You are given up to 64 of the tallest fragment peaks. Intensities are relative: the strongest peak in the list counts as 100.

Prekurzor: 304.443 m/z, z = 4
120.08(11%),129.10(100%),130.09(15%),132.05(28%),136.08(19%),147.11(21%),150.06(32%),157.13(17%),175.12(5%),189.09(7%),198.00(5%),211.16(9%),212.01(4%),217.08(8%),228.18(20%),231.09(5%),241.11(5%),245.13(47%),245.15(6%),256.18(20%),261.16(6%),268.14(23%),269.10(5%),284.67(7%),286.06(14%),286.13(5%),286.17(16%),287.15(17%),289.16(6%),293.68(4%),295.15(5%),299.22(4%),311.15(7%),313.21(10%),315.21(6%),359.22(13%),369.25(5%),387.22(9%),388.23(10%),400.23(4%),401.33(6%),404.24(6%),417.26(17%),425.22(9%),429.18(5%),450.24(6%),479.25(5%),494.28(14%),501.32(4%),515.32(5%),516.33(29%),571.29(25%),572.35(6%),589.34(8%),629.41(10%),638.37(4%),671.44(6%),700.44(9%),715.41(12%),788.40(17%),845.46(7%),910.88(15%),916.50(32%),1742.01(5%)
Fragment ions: y1 = 147.11; y3 = 417.26; y4 = 516.33; y5 = 629.41; y5++ = 315.21; y6 = 700.44; b2 = 256.18; b3 = 387.22; b4 = 515.32; b5++ = 293.68; y1-H2O = 129.10; y1-NH3 = 130.09; y3-NH3 = 400.23; b5-H2O++ = 284.67; a2 = 228.18; a3 = 359.22
Top candidate: RVMKALVNRK (confidence 99%)
Theoretical neutral mass: 1213.7441 Da; Share of listed intensity explained: 35%; Bond coverage: 7 of 9; Species: Homo sapiens; Residues the ladder does not order: R1-V2, N8-R9

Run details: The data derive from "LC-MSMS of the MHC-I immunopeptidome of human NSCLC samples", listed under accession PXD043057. Sample: Homo sapiens. The sample: material: lung tumor tissue; clinical group: non-small cell lung carcinoma; extract: MHC class I immunoprecipitation (W6/32), eluted peptides. Note that the peptides were measured with no protease digestion. Mass spectrometer: orbitrap.